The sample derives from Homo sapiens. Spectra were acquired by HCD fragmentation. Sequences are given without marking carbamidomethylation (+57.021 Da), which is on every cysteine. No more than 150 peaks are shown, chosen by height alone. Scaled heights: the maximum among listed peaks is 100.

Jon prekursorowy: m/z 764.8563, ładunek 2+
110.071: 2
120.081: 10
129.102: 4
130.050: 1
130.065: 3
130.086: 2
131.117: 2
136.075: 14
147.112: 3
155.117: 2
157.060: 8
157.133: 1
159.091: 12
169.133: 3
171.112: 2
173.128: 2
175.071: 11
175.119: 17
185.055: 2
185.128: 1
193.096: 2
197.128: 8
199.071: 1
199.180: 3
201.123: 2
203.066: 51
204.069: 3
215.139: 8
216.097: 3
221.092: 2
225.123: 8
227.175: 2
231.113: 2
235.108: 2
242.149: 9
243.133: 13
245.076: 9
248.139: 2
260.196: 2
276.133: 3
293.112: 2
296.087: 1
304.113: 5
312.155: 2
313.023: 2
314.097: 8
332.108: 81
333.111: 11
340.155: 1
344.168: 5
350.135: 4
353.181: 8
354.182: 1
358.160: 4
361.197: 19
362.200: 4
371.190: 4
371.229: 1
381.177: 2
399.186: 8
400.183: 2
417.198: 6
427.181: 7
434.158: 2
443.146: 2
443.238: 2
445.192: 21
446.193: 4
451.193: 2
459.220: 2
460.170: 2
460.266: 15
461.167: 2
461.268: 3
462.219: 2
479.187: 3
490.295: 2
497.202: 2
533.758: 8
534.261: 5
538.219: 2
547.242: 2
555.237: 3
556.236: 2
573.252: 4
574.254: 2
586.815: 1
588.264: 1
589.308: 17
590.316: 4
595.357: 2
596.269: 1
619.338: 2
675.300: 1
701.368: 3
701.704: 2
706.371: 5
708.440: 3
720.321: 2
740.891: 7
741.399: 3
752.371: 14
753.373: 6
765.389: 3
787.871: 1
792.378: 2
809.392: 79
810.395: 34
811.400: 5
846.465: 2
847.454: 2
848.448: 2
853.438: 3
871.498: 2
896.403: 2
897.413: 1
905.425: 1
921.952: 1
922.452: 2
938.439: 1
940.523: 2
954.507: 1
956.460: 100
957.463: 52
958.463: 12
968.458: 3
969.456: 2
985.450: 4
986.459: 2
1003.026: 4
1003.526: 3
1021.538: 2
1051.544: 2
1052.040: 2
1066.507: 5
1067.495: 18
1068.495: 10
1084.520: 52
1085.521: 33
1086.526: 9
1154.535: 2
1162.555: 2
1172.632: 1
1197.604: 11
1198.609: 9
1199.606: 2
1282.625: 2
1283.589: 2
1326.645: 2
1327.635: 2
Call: SDELQFGYEVWR (secure)
Modifications: none | Elemental formula: C70H97N17O22 | Calculated mass: 1527.6994 Da | Precursor error: -0.9 ppm | Explained intensity: 82% | Cleavages seen: 10 of 11 | From protein: Exostosin-2 (EXT2, Q93063) | Residues: 546-557 | Organism: Homo sapiens | Neutral mass: 1527.698 Da | Residues whose order the peaks leave open: S1-D2
Peak labels: imm. F at 120.081 | imm. Y at 136.075 | imm. W at 159.091 | a2 at 175.071 | y1 at 175.119 | b2-H2O at 185.055 | internal-GY-CO at 193.096 | b2 at 203.066 | b2 M+1 at 204.069 | internal-EL-CO at 215.139 | internal-GY at 221.092 | internal-EL-H2O at 225.123 | internal-LQ at 242.149 | internal-EL at 243.133 | internal-DE at 245.076 | internal-QF-CO at 248.139 | internal-QF at 276.133 | internal-YE at 293.112 | a3 at 304.113 | b3-H2O at 314.097 | b3 at 332.108 | b3 M+1 at 333.111 | y2-NH3 at 344.168 | internal-GYE at 350.135 | internal-ELQ-H2O at 353.181 | internal-ELQ-H2O M+1 at 354.182 | internal-DEL at 358.160 | y2 at 361.197 | y2 M+1 at 362.200 | internal-ELQ at 371.190 | a4 at 417.198 | b4-H2O at 427.181 | y3-NH3 at 443.238 | b4 at 445.192 | b4 M+1 at 446.193 | y3 at 460.266 | y3 M+1 at 461.268 | internal-FGYE at 497.202 | y8-H2O++ at 533.758 | y8-H2O++ M+1 at 534.261 | b5-H2O at 555.237 | b5-H2O M+1 at 556.236 | b5 at 573.252 | b5 M+1 at 574.254 | y4 at 589.308 | y4 M+1 at 590.316 | b6 at 720.321 | y5 at 752.371 | y5 M+1 at 753.373 | y6 at 809.392 | y6 M+1 at 810.395 | y6 M+2 at 811.400 | y7 at 956.460 | y7 M+1 at 957.463 | y7 M+2 at 958.463 | y8-H2O at 1066.507 | y8-NH3 at 1067.495 | y8-NH3 M+1 at 1068.495 | y8 at 1084.520 | y8 M+1 at 1085.521 | y8 M+2 at 1086.526 | y9 at 1197.604 | y9 M+1 at 1198.609 | y9 M+2 at 1199.606 | y10 at 1326.645